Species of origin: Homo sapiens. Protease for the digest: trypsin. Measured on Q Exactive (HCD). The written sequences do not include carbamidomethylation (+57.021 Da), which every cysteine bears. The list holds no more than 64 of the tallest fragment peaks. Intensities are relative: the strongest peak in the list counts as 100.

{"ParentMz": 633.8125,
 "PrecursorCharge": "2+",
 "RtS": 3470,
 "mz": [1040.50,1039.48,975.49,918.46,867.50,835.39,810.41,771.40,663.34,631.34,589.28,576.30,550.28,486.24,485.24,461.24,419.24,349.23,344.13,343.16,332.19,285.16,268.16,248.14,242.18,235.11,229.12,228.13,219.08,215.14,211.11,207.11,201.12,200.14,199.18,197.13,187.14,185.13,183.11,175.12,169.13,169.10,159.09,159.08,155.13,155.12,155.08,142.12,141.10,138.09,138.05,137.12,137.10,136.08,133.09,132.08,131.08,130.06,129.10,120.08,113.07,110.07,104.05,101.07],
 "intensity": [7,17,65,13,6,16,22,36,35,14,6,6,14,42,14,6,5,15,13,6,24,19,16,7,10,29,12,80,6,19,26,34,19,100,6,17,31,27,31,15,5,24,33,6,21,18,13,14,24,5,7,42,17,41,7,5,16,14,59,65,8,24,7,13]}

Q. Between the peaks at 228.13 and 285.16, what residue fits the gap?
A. gap=57.03; residue=glycine (G); residue mass=57.02

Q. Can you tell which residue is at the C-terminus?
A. Arginine, written R.

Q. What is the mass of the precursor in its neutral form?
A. It is 1265.610 Da, since (m/z − 1.00728) × 2 gives that value.

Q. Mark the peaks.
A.
  185.13 y1 +R(+10)
  332.19 y2 +F
  461.24 y3 +E
  631.34 y5 +GI
  835.39 y7 +GM(ox)
  1039.48 y9 +GF
  228.13 b2 +NL
  285.16 b3 +G
  771.40 y7-64
  975.49 y9-64
  211.11 b2-17
  200.14 a2
  104.05 imm. M
  120.08 imm. F

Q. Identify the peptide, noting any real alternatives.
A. NLGFGM(ox)GIEFR(+10) - 99%

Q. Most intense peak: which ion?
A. Assignment for m/z 200.14: a2, i.e. the first 2 residues (NL), charge 1+, minus CO.

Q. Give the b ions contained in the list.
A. b2 and b3.

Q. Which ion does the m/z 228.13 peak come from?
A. m/z 228.13 is assigned as b2, that is, the first 2 residues (NL), charge 1+.